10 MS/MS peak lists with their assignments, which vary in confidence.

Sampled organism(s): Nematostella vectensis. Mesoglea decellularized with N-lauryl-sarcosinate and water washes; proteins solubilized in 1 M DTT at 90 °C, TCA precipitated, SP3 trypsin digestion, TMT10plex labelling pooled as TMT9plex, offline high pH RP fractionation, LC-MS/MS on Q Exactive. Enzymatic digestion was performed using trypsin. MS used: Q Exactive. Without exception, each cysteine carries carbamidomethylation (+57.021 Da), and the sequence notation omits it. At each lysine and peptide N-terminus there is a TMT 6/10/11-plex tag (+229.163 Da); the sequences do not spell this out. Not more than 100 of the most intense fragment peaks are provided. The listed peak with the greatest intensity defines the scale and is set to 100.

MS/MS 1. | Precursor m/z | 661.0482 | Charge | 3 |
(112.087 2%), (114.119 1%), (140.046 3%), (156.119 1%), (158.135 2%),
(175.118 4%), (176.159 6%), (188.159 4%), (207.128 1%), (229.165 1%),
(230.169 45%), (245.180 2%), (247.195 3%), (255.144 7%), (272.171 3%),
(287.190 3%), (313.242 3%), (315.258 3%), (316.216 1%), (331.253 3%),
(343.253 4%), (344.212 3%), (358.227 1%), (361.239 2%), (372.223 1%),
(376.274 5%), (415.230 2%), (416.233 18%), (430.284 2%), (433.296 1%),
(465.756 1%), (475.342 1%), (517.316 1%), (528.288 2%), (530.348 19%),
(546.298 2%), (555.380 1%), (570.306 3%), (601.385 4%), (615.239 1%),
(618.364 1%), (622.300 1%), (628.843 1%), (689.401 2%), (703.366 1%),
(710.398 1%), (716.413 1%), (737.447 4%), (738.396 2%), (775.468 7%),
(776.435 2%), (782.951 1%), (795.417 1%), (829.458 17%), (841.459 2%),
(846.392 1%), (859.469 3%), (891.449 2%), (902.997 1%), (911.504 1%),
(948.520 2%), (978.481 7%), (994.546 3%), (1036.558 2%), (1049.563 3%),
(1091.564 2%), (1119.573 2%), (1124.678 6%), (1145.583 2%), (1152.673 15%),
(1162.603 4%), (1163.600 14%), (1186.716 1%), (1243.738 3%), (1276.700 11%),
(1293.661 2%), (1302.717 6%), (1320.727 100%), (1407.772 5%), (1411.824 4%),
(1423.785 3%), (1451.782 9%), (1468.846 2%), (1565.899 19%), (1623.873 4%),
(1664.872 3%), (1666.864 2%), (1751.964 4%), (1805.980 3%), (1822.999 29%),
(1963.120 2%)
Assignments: 230.169 is whole tag; 287.190 is b1; 376.274 is y1; 415.230 is y6²⁺; 416.233 is b2; 433.296 is y2; 530.348 is y3; 570.306 is b4; 710.398 is a6; 716.413 is y5; 737.447 is internal-PGPAGK; 738.396 is b6; 795.417 is b7; 829.458 is y6; 1124.678 is a8; 1152.673 is b8; 1186.716 is y7; 1243.738 is y8; 1411.824 is y10; 1423.785 is a11; 1451.782 is b11; 1468.846 is y11; 1565.899 is y12
Best candidate: GEPGPAGKP(ox)GEPGK - strong, 90%
Modifications: oxidation on P9
Chemical formula: C79[13C]12H148N19[15N]3O26

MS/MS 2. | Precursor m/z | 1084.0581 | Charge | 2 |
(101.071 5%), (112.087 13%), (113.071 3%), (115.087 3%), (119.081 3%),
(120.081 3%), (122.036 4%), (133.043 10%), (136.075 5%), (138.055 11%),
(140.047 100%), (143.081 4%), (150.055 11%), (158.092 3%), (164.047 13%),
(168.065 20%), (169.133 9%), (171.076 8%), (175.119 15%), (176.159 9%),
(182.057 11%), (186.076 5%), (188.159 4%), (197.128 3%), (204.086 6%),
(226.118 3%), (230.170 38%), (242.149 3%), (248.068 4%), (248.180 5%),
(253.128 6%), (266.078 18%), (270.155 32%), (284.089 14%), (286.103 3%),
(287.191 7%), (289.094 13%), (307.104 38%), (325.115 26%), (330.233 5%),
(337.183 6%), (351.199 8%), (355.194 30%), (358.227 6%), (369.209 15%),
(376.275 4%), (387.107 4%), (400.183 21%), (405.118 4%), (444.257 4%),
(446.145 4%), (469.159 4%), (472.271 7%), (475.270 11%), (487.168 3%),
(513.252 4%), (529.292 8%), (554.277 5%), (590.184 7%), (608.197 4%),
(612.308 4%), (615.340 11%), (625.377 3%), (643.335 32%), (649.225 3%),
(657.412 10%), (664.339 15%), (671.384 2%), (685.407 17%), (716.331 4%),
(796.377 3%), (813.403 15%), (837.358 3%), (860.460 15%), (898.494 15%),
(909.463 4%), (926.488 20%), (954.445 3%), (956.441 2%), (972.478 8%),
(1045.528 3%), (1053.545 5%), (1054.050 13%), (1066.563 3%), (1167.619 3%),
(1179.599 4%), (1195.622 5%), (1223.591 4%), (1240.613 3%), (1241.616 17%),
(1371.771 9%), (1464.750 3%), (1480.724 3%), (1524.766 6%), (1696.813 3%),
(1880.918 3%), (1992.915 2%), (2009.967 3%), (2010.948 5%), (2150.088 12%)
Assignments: 112.087 is imm(R-NH3); 158.092 is y1-NH3; 175.119 is y1; 230.170 is whole tag; 270.155 is y2-H2O; 287.191 is b1; 330.233 is a2; 358.227 is b2; 472.271 is b3; 529.292 is b4; 612.308 is y13-H2O²⁺; 615.340 is a5; 643.335 is b5; 796.377 is b7-NH3; 813.403 is b7; 898.494 is a8; 909.463 is b8-NH3; 926.488 is b8; 972.478 is y10; 1195.622 is b11; 1223.591 is y13-H2O; 1241.616 is y13; 1480.724 is b14; 1524.766 is y16; 1880.918 is y20
Best candidate: GANGNP(ox)GIP(ox)GVP(ox)GDAGLTGP(ox)R - weak, 40%

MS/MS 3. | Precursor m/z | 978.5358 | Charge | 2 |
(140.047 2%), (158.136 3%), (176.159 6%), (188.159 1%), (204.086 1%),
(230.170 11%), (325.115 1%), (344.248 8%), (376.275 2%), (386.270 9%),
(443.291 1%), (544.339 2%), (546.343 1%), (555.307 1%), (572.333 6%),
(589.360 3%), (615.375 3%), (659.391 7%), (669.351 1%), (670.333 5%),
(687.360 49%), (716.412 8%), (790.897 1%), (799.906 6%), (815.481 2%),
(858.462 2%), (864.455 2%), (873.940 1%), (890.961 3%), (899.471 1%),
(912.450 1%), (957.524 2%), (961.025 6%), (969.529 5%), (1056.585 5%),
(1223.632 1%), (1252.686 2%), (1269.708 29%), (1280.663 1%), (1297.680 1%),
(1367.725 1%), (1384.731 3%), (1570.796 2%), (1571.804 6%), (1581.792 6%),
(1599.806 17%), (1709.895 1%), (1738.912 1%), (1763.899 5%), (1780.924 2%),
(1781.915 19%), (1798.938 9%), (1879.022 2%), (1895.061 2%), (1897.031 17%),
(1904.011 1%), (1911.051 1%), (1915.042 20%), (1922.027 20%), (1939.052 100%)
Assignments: 230.170 is whole tag; 376.275 is y1; 386.270 is b1; 443.291 is b2; 544.339 is a3; 546.343 is y3; 555.307 is b3-NH3; 572.333 is b3; 659.391 is y4; 669.351 is b4-H2O; 670.333 is b4-NH3; 687.360 is b4; 716.412 is y5; 790.897 is b14²⁺; 815.481 is y6; 969.529 is parent-H2O²⁺; 1056.585 is y9; 1223.632 is b10-NH3; 1252.686 is y11-NH3; 1269.708 is y11; 1297.680 is b11; 1384.731 is y12; 1570.796 is y14
Best candidate: RGEDGRP(ox)GAVGP(ox)P(ox)GK - moderate, 70%

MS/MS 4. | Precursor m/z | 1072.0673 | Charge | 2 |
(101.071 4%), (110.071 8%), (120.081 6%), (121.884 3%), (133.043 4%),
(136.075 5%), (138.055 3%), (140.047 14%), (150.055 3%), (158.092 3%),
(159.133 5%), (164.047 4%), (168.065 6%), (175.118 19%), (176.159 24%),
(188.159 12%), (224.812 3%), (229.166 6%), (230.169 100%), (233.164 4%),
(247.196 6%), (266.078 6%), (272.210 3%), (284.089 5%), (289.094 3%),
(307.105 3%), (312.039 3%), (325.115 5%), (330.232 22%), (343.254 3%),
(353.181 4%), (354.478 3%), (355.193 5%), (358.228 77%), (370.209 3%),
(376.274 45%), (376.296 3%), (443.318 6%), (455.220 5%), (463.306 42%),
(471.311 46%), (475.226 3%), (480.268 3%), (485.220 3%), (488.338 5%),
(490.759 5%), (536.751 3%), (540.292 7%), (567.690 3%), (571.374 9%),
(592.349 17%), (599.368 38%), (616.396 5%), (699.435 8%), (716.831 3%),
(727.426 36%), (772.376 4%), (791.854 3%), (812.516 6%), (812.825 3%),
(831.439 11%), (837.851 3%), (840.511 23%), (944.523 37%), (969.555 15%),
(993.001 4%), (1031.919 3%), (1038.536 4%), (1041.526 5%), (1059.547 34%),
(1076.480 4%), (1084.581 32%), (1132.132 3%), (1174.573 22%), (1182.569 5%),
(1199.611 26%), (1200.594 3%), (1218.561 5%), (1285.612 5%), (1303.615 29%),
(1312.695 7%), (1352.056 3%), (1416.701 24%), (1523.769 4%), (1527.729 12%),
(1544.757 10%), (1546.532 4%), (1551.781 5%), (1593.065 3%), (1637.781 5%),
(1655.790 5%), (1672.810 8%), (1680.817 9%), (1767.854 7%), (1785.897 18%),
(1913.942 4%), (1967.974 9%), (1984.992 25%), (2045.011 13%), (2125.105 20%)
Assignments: 101.071 is imm(Q); 230.169 is whole tag; 330.232 is a1; 353.181 is internal-LD(-h2o)AA; 358.228 is b1; 370.209 is internal-LQQ; 376.274 is y1; 443.318 is a2; 463.306 is y2; 471.311 is b2; 571.374 is a3; 592.349 is y3; 599.368 is b3; 699.435 is a4; 727.426 is b4; 812.516 is a5; 831.439 is y6; 840.511 is b5; 944.523 is y7; 969.555 is b6; 1059.547 is y8; 1084.581 is b7; 1174.573 is y9; 1199.611 is b8; 1285.612 is y10-H2O; 1303.615 is y10; 1312.695 is b9; 1416.701 is y11; 1527.729 is y12-NH3; 1544.757 is y12; 1551.781 is b12; 1655.790 is y13-NH3; 1672.810 is y13; 1680.817 is b13; 1767.854 is b14; 1785.897 is y14
Best candidate: QLQQLEDDLD(-h2o)AAESK - strong, 85%
Modifications: dehydration on D10
Chemical formula: C86[13C]8H153N21[15N]2O33

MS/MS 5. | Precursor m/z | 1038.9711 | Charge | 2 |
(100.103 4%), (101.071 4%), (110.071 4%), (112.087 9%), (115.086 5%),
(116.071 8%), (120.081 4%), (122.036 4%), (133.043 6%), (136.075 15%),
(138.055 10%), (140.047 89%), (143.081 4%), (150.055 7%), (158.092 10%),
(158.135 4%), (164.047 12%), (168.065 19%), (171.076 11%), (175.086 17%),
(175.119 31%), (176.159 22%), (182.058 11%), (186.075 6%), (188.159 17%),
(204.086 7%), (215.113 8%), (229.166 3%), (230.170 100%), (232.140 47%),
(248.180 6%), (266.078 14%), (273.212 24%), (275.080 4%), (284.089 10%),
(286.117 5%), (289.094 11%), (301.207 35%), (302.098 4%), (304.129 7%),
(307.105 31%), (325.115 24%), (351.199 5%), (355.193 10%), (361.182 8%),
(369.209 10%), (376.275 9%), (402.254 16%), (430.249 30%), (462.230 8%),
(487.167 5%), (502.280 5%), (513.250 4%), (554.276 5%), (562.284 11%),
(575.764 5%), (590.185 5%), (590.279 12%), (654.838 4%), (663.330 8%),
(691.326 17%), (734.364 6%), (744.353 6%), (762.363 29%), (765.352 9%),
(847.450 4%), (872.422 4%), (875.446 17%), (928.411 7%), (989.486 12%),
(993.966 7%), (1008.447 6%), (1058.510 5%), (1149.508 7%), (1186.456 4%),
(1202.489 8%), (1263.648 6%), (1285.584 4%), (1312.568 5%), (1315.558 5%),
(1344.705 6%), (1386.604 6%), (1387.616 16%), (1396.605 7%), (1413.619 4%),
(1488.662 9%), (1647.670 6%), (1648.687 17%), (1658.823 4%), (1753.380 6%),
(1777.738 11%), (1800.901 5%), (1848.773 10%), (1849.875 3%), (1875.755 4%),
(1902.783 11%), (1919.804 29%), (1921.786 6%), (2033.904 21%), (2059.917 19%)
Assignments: 112.087 is imm(R-NH3); 133.043 is imm(C(cam)); 136.075 is imm(Y); 158.092 is y1-NH3; 175.119 is y1; 215.113 is y2-NH3; 230.170 is whole tag; 232.140 is y2; 273.212 is a1; 301.207 is b1; 361.182 is y3; 402.254 is a2; 430.249 is b2; 462.230 is y4; 562.284 is a3; 590.279 is b3; 663.330 is a4; 691.326 is b4; 734.364 is a5; 744.353 is b5-H2O; 762.363 is b5; 765.352 is y6; 847.450 is a6; 875.446 is b6; 928.411 is y7; 989.486 is b7; 1149.508 is b8; 1202.489 is y9; 1312.568 is b9; 1315.558 is y10; 1386.604 is y11; 1396.605 is b10-NH3; 1413.619 is b10; 1647.670 is y13
Best candidate: AECTALNCYTW(ox)TEGR - strong, 90%
Modifications: oxidation on W11
Chemical formula: C84[13C]4H134N23[15N]O30S2

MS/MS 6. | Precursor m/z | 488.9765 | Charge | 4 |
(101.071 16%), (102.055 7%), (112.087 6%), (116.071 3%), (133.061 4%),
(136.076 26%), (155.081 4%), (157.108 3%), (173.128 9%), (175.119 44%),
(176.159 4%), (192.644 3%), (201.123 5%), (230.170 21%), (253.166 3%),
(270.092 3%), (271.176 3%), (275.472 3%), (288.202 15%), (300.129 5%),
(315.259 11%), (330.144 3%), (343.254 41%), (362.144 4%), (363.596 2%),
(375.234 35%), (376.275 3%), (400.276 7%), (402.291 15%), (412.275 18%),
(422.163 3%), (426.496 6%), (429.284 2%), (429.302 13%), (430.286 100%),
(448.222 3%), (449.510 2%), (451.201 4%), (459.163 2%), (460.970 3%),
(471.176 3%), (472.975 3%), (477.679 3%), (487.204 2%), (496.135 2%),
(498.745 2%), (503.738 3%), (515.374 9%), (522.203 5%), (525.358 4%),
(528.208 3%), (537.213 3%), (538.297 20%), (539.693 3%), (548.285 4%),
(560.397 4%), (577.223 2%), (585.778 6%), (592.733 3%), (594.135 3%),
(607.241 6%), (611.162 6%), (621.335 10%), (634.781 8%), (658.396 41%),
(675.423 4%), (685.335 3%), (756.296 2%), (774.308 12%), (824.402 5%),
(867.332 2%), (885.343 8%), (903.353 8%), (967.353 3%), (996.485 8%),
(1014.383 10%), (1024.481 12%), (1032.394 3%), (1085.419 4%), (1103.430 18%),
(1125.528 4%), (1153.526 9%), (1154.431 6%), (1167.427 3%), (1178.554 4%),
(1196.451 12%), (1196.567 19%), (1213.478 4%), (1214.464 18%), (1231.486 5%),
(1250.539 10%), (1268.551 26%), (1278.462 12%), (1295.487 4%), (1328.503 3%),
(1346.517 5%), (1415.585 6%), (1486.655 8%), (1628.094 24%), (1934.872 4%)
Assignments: 101.071 is imm(Q); 102.055 is imm(E); 112.087 is imm(R-NH3); 136.076 is imm(Y); 157.108 is y1-H2O; 173.128 is internal-SL-CO; 175.119 is y1; 201.123 is internal-SL; 230.170 is whole tag; 271.176 is y2-NH3; 288.202 is y2; 315.259 is a1; 343.254 is b1; 375.234 is y3; 402.291 is a2; 412.275 is b2-H2O; 430.286 is b2; 472.975 is parent-CH4SO⁴⁺; 496.135 is internal-QAEE(ca); 515.374 is a3; 525.358 is b3-H2O; 538.297 is y4; 539.693 is y8-H2O²⁺; 621.335 is y5-CH4SO; 658.396 is b4; 685.335 is y5; 903.353 is y7-CH4SO; 967.353 is y7; 1032.394 is y8-CH4SO; 1103.430 is y9-CH4SO; 1125.528 is a8; 1153.526 is b8; 1167.427 is y9; 1231.486 is y10-CH4SO; 1250.539 is b9-H2O; 1268.551 is b9; 1278.462 is y10-NH3; 1295.487 is y10; 1346.517 is y11-CH4SO; 1415.585 is b10
Best candidate: LSLDQAEEDM(ox)YSLR with a calcium ion in place of two protons (+37.947 Da); the site is not settled - strong, 90%

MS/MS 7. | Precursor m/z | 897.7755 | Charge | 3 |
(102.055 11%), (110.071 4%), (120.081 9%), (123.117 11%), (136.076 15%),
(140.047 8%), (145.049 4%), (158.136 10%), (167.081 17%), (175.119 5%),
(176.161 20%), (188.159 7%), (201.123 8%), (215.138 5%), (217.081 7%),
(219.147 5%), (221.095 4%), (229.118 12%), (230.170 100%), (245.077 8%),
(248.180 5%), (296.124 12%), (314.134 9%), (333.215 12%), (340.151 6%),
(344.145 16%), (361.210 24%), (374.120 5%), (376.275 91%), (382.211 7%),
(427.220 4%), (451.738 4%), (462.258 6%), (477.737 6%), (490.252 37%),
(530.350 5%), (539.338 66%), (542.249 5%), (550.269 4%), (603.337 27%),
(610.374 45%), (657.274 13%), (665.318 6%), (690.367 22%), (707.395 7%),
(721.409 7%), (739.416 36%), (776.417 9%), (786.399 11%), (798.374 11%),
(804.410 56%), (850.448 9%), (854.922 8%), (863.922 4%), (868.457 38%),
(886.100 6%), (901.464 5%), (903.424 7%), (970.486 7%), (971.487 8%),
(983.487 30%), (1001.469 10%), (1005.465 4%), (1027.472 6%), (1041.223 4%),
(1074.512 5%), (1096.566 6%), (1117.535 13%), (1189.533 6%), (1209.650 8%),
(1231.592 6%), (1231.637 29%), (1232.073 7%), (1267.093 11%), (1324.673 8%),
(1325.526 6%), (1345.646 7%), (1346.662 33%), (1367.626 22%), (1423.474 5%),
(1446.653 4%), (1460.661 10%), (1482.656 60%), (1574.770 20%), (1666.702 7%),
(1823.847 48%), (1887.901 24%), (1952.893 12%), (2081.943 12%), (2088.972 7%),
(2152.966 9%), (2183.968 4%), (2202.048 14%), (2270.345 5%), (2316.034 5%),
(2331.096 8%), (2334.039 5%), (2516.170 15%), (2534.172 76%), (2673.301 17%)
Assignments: 102.055 is imm(E); 136.076 is imm(Y); 201.123 is internal-LS; 217.081 is internal-SE; 229.118 is internal-LD; 230.170 is whole tag; 245.077 is internal-DE; 296.124 is internal-PSE-H2O; 314.134 is internal-PSE; 333.215 is a1; 361.210 is b1; 374.120 is internal-DEE; 376.275 is y1; 427.220 is internal-PSEL; 462.258 is a2; 490.252 is b2; 539.338 is y2; 603.337 is b3; 610.374 is y3; 665.318 is y9-NH3²⁺; 690.367 is b4; 721.409 is y4-H2O; 739.416 is y4; 776.417 is a5; 786.399 is b5-H2O; 804.410 is b5; 850.448 is y5-H2O; 868.457 is y5; 901.464 is b6; 970.486 is b7-H2O; 971.487 is b7-H2O+i; 983.487 is y6; 1001.469 is y15²⁺; 1096.566 is y7; 1117.535 is b8; 1209.650 is y8; 1345.646 is b10; 1346.662 is y9; 1482.656 is b11; 1574.770 is y11; 1823.847 is b14; 1887.901 is y14; 1952.893 is b15; 2081.943 is b16; 2088.972 is y16; 2152.966 is b17; 2202.048 is y17; 2316.034 is b18; 2331.096 is y18
Best candidate: MELSNPSELDDLLDEEAYK and a sodium ion in place of a proton (+21.982 Da), position not fixed by the fragments - strong, 90%

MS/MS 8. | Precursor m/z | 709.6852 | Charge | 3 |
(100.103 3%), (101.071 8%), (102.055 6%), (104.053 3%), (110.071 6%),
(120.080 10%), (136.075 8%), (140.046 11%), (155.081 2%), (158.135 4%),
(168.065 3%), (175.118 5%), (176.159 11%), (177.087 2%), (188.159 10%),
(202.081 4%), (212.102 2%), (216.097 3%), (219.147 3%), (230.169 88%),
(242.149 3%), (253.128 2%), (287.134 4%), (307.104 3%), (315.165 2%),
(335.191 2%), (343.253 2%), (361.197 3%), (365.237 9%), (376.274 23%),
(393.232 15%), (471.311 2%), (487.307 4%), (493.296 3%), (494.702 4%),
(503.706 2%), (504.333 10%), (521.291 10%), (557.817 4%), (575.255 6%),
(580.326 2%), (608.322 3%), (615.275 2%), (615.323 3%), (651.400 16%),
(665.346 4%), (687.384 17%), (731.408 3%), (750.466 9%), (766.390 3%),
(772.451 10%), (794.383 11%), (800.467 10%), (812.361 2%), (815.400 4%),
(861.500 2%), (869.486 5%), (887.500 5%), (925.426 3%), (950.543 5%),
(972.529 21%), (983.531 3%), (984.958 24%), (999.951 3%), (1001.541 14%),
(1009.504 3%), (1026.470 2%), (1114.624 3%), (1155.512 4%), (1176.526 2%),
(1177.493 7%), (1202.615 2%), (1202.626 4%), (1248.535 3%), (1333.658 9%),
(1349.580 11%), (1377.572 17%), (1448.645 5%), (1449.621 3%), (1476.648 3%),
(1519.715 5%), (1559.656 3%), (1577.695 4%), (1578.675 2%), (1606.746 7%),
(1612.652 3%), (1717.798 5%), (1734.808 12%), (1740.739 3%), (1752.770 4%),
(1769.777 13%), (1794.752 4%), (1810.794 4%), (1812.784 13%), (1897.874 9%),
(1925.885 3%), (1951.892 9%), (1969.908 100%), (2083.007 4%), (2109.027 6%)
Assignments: 101.071 is imm(Q); 102.055 is imm(E); 104.053 is imm(M); 120.080 is imm(F); 136.075 is imm(Y); 230.169 is whole tag; 365.237 is a1; 376.274 is y1; 393.232 is b1; 487.307 is y2-NH3; 493.296 is a2; 504.333 is y2; 521.291 is b2; 580.326 is a3; 608.322 is b3; 651.400 is y3; 665.346 is b4; 750.466 is y4; 766.390 is a5; 794.383 is b5; 861.500 is y5-H2O; 925.426 is b6; 950.543 is y6; 1026.470 is b7; 1177.493 is b8; 1202.626 is y8; 1248.535 is b9; 1333.658 is y9; 1349.580 is a10; 1377.572 is b10; 1448.645 is a11; 1476.648 is b11; 1519.715 is y11; 1606.746 is y12; 1717.798 is y13-NH3; 1734.808 is y13
Best candidate: YQSGEMTEAEVFQK with a sodium ion in place of a proton (+21.982 Da); the site is not settled - strong, 90%

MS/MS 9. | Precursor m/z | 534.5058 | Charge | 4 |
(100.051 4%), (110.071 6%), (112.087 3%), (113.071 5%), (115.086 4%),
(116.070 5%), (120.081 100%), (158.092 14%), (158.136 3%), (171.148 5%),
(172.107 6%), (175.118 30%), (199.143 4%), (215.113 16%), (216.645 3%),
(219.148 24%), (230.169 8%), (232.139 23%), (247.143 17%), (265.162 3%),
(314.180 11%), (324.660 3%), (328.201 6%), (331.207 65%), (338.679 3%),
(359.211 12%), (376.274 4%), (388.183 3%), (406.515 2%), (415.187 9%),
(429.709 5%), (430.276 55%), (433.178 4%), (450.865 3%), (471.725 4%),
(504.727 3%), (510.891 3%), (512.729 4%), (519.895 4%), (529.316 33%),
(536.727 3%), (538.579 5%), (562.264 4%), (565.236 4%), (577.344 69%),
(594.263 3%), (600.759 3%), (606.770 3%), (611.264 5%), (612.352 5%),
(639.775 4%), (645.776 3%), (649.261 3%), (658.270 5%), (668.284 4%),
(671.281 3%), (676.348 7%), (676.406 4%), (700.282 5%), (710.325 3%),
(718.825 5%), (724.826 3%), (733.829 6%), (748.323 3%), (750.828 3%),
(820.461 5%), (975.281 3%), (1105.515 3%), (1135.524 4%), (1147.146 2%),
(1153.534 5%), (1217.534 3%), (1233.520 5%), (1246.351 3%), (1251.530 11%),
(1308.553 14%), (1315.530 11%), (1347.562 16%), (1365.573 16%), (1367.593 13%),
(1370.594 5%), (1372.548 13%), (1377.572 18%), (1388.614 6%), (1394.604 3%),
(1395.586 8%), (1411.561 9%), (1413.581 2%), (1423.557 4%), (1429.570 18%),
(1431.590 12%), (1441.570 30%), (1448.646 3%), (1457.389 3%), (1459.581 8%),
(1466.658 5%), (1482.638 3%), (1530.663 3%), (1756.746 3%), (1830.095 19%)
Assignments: 112.087 is imm(R-NH3); 120.081 is imm(F); 158.092 is y1-NH3; 171.148 is internal-VV-CO; 175.118 is y1; 199.143 is internal-VV; 215.113 is y2-NH3; 219.148 is internal-VF-CO; 230.169 is whole tag; 232.139 is y2; 247.143 is internal-VF; 314.180 is y3-NH3; 331.207 is y3; 359.211 is b1; 430.276 is y4; 529.316 is b3; 577.344 is y5; 606.770 is y12-H2O²⁺; 612.352 is b4-CH4SO; 676.348 is b4; 676.406 is y6; 820.461 is y8; 1251.530 is b11-CH4SO; 1308.553 is b12-CH4SO; 1315.530 is b11; 1370.594 is y14-H2O; 1372.548 is b12; 1388.614 is y14; 1395.586 is b13-CH4SO; 1431.590 is a13; 1441.570 is b13-H2O; 1459.581 is b13
Best candidate: EVAM(ox)ASAEGADGSVFVVGR plus a potassium ion in place of a proton (+37.956 Da), site not determined - strong, 90%

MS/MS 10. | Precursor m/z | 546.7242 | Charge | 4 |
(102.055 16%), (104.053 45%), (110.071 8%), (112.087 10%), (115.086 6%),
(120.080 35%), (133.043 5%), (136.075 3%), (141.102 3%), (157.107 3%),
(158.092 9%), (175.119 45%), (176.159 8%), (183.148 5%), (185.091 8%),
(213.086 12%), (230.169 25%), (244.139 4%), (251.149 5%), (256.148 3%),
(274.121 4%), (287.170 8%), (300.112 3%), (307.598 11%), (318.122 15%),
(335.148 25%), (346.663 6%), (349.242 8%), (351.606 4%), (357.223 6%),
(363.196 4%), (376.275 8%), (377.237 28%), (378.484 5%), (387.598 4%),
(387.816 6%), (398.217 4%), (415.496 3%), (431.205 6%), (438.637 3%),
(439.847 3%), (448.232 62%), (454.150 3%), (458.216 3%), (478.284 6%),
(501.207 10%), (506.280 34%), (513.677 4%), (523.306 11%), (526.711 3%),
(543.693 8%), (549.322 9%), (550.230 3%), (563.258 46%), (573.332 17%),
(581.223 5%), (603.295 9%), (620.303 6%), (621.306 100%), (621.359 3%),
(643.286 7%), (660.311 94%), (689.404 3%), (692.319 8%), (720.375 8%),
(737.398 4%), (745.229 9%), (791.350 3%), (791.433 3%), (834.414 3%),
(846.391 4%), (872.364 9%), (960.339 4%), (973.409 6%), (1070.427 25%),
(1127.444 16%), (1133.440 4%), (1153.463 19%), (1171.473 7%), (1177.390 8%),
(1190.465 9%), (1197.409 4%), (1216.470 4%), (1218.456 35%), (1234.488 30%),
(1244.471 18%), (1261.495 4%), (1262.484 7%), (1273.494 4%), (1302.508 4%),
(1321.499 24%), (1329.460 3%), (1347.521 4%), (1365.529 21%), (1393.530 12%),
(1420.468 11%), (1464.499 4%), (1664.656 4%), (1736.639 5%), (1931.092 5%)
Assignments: 102.055 is imm(E); 104.053 is imm(M); 112.087 is imm(R-NH3); 120.080 is imm(F); 133.043 is imm(C(cam)); 157.107 is y1-H2O; 158.092 is y1-NH3; 175.119 is y1; 185.091 is internal-PD-CO; 213.086 is internal-PD; 230.169 is whole tag; 274.121 is internal-LC; 318.122 is y2-NH3; 335.148 is y2; 349.242 is a1; 377.237 is b1; 431.205 is y3-NH3; 448.232 is y3; 478.284 is a2; 506.280 is b2; 563.258 is y4; 603.295 is b3-H2O; 621.306 is b3; 643.286 is y5-NH3; 660.311 is y5; 720.375 is b4; 791.350 is y6; 834.414 is b5; 1234.488 is a8; 1244.471 is b8-H2O; 1262.484 is b8; 1365.529 is a9; 1393.530 is b9; 1464.499 is y11; 1736.639 is b12
Best candidate: FEDVNECTMMPDLCR and a calcium ion in place of two protons (+37.947 Da), position not fixed by the fragments - strong, 90%